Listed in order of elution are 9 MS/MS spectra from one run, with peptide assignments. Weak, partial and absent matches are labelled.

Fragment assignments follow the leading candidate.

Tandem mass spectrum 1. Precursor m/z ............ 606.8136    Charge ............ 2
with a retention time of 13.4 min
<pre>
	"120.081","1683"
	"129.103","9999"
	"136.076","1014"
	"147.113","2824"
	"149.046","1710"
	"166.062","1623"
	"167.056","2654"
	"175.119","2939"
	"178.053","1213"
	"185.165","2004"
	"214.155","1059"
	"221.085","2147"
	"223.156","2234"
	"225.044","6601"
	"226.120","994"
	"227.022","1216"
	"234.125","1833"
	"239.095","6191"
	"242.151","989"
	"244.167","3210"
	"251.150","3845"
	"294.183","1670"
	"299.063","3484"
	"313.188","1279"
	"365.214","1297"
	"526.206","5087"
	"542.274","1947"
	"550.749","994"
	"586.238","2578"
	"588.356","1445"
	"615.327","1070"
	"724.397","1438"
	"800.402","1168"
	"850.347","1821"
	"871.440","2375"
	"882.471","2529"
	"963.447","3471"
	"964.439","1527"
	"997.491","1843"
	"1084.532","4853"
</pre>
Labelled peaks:
  175.119 y1 +R
  724.397 y6
  882.471 y8 +GT
  997.491 y9 +D
  1084.532 y10 +S
  136.076 Y immonium
Putative peptide: KSDGTTIYATR
Confidence in the match: fairly high
Mass error: -1.6 ppm

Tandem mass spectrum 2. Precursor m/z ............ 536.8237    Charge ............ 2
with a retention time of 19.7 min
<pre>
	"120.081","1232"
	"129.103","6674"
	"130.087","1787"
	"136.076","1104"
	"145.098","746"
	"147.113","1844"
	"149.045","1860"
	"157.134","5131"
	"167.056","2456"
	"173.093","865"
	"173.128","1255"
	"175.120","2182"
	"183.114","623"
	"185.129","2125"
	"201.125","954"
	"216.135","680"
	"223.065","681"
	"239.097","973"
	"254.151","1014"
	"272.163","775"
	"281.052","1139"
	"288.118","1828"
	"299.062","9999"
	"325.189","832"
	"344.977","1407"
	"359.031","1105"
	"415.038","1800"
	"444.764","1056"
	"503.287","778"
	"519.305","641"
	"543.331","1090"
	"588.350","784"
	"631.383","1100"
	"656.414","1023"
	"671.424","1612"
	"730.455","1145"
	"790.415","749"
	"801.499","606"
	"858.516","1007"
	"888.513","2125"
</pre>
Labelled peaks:
  147.113 y1 +K
  503.287 y4 +DQI
  631.383 y5 +K
  730.455 y6 +V
  801.499 y7 +A
  888.513 y8 +S
  444.764 y8(2+)
  185.129 b2 +AL
  272.163 b3 +S
  129.103 y1-H2O
  130.087 y1-NH3
  254.151 b3-H2O
  325.189 b4-H2O
  157.134 a2
Putative peptide: ALSAVKDQIK
Confidence in the match: fairly high
Mass error: +3.8 ppm

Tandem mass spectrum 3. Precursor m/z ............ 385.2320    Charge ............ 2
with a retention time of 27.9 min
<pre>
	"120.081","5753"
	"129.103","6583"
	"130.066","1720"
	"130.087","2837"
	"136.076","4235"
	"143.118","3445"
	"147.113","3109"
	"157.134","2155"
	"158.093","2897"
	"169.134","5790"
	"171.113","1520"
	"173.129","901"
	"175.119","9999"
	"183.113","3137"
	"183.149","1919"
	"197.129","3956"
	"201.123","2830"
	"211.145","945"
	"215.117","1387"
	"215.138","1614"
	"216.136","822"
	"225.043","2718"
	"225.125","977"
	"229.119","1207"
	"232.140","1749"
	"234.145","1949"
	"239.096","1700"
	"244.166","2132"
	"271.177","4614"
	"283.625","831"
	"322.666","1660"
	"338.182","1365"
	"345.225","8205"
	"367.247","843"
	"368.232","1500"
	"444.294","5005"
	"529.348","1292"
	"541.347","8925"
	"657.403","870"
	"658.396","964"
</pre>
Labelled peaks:
  175.119 y1 +R
  232.140 y2 +G
  345.225 y3 +I
  444.294 y4 +V
  541.347 y5 +P
  271.177 y5(2+)
  229.119 b2 +LD
  158.093 y1-NH3
  215.117 y2-NH3
  201.123 a2
  143.118 int. IG-CO
  169.134 int. PV-CO
  171.113 int. IG
  197.129 int. PV
Putative peptide: LDPVIGR
Confidence in the match: medium
Competing matches: IDPVIGR - very low
These differ only by I and L, which have the same mass.

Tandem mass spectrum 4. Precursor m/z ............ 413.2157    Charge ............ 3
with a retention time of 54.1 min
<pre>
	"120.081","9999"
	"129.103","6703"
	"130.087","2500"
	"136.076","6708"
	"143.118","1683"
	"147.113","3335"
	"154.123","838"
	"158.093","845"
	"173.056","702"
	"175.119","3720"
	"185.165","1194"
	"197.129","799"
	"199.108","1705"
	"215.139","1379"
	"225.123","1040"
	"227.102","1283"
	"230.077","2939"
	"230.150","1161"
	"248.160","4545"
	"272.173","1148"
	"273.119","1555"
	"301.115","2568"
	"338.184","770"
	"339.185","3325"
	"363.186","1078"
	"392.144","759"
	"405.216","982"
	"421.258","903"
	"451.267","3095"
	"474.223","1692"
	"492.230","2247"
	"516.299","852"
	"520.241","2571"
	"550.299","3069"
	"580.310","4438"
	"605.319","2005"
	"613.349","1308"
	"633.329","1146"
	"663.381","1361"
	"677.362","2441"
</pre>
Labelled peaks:
  147.113 y1 +K
  248.160 y2 +T
  363.186 y3 +D
  492.230 y4 +E
  605.319 y5 +L
  405.216 b3 +KFE
  520.241 b4 +D
  633.329 b5 +I
  129.103 y1-H2O
  130.087 y1-NH3
  230.150 y2-H2O
  474.223 y4-H2O
  392.144 int. FED
  120.081 F immonium
Putative peptide: KFEDILEDTK
Confidence in the match: high
Mass error: +1.2 ppm

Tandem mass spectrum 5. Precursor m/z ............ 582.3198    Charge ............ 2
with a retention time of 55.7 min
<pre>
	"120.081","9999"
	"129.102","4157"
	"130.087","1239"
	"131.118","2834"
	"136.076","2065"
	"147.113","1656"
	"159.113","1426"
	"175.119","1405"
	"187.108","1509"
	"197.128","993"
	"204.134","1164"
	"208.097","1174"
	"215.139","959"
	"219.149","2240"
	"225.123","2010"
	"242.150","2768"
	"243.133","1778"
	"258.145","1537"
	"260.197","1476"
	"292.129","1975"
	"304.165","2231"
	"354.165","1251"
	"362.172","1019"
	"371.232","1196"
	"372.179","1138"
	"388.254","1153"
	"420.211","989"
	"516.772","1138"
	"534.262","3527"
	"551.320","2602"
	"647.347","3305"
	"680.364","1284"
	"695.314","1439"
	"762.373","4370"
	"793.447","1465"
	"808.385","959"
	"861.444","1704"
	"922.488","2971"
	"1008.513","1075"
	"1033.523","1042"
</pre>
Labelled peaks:
  147.113 y1 +K
  260.197 y2 +L
  388.254 y3 +Q
  551.320 y4 +Y
  680.364 y5 +E
  793.447 y6 +L
  922.488 y7 +E
  242.150 b2 +IQ
  129.102 y1-H2O
  130.087 y1-NH3
  371.232 y3-NH3
  1033.523 y8-NH3
  516.772 y8-H2O(2+)
  225.123 b2-NH3
  354.165 b3-NH3
  372.179 int. ELE
  136.076 Y immonium
Putative peptide: IQELEYQLK
Confidence in the match: high
Mass error: +1.4 ppm

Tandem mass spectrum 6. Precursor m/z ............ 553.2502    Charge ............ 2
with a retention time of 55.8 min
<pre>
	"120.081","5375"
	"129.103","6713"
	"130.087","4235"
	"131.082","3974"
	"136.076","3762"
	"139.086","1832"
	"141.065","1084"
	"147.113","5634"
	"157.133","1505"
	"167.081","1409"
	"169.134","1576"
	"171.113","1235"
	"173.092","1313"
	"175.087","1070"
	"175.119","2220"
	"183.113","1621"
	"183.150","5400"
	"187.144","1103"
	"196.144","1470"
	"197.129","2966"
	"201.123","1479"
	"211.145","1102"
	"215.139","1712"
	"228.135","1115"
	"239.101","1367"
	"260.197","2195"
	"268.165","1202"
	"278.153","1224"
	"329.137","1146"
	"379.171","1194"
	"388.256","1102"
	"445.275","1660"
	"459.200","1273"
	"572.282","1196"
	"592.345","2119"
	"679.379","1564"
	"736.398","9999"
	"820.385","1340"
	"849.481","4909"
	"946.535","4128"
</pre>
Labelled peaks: no ion series assigned
Putative peptide: not identified

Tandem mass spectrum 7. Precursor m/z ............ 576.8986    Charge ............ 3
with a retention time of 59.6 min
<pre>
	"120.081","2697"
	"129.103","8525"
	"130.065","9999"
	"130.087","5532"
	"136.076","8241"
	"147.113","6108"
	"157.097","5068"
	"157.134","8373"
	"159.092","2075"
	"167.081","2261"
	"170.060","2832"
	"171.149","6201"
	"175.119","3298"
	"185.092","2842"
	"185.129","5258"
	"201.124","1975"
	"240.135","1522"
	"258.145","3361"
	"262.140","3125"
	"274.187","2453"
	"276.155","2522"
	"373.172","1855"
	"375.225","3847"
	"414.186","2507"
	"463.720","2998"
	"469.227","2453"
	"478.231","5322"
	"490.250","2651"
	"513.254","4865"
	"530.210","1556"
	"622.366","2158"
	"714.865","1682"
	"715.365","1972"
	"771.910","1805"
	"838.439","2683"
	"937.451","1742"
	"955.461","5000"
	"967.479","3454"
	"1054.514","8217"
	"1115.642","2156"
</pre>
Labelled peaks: no ion series assigned
Putative peptide: no peptide assigned

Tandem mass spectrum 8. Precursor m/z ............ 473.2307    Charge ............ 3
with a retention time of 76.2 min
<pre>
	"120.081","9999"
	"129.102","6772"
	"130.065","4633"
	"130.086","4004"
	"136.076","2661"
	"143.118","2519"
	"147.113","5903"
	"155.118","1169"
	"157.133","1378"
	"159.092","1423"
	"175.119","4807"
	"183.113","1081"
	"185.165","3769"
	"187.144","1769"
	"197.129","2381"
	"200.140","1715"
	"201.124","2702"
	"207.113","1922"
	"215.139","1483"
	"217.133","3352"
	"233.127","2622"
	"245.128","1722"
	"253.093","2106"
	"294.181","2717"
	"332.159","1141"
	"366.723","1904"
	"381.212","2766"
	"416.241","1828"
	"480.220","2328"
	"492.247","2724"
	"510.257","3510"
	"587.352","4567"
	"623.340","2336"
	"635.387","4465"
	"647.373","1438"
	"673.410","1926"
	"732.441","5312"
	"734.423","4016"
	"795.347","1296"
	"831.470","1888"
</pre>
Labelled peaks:
  147.113 y1 +K
  294.181 y2 +F
  381.212 y3 +S
  510.257 y4 +E
  623.340 y5 +I
  480.220 b4
  795.347 b6 +WE
  129.102 y1-H2O
  130.086 y1-NH3
  492.247 y4-H2O
  200.140 a2
  120.081 F immonium
  159.092 W immonium
Putative peptide: NIHDWEIESFK
Confidence in the match: high
Mass error: +2.0 ppm

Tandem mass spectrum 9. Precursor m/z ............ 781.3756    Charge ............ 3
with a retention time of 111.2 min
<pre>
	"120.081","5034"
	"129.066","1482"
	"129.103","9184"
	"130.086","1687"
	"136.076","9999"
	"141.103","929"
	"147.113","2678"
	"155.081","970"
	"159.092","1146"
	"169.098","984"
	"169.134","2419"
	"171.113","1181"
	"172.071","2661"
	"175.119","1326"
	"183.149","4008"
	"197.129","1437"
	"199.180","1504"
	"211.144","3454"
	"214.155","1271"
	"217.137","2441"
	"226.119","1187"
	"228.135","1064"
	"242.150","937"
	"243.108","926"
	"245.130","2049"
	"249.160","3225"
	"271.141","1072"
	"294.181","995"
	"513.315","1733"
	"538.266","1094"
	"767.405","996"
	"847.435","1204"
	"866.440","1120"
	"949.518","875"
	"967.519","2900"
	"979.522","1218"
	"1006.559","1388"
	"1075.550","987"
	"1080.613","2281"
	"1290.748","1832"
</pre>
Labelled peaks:
  175.119 y1 +R
  866.440 y7
  979.522 y8 +L
  249.160 a2
  136.076 Y immonium
Putative peptide: YLGNVYLC[+57.0215]DAGHLEVQYTAR
Confidence in the match: low

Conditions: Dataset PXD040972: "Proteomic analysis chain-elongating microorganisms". Conditions of this sample: organism: Clostridium kluyveri-dominated enrichment culture; material: cell pellet; medium: mineral medium. Enzyme used for proteolysis: trypsin. MS/MS on Q Exactive, fragmentation by HCD.